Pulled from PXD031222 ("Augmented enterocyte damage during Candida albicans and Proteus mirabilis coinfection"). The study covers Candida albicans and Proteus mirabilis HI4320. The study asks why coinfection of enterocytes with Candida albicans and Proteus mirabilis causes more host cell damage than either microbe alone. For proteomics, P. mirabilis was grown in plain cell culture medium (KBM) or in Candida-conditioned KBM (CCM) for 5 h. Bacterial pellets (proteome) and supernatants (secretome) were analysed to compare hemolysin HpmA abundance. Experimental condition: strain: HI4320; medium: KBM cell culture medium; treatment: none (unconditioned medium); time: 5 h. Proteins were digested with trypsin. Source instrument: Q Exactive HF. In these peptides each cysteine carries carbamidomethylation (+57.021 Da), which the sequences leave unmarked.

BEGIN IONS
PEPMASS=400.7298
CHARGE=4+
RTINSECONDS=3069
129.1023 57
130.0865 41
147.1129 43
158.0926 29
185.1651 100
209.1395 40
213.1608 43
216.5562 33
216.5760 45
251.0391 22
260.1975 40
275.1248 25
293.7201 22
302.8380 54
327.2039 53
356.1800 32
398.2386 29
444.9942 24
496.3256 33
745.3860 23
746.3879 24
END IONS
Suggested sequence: LVNAVQNEVHHVLK
Estimated confidence: highly likely, 90%
Modifications: none; Chemical formula: C71H118N22O20; Calculated mass: 1598.8893 Da; Intensity explained: 57%; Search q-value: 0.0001; Source protein: RNA polymerase-associated protein RapA (rapA, B4F2H6); Location: 875-888; Protein's organism: Proteus mirabilis; Order not shown by the fragments: L1-V2, V5-H10, H11-V12
Peak assignments: 147.11 (y1); 260.20 (y2); 496.33 (y4); 213.16 (b2); 327.20 (b3); 398.24 (b4); 129.10 (y1-H2O); 130.09 (y1-NH3); 185.17 (a2); 275.12 (internal-HH)